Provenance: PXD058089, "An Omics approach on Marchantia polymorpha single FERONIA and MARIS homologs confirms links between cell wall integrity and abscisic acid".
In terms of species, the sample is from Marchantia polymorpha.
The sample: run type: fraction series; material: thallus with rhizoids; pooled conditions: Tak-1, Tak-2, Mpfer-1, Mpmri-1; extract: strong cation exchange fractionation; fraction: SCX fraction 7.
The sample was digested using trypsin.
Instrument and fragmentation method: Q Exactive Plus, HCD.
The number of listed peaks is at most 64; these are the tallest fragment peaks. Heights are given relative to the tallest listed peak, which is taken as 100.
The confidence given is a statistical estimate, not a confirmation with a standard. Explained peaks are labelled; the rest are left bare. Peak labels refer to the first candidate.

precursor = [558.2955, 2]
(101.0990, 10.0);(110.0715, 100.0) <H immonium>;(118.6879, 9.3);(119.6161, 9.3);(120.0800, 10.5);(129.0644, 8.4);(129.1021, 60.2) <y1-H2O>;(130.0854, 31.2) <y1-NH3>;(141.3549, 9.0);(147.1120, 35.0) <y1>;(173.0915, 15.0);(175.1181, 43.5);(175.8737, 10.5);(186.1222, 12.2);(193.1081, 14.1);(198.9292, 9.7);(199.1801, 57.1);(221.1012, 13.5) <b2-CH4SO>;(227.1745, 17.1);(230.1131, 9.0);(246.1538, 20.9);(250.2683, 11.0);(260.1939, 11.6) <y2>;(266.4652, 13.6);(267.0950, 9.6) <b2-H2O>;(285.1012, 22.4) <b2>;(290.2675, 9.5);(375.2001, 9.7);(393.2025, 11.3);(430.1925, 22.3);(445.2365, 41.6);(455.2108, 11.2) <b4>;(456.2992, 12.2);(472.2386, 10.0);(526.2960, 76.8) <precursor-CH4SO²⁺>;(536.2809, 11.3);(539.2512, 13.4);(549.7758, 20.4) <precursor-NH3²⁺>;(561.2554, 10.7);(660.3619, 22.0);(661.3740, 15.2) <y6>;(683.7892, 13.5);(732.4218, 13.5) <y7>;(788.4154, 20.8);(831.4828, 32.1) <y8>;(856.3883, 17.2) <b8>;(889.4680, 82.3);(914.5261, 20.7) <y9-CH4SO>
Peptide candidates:
  HM(ox)VAVSTNLK (very high)
Modified residues: oxidation on M2
Calculated monoisotopic mass: 1114.5805 Da
Mass error: -3.6 ppm
Bonds covered: 5 of 9
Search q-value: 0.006
Observed mass: 1114.576 Da
Order not fixed by the main ion series: H1-M2, V5-N8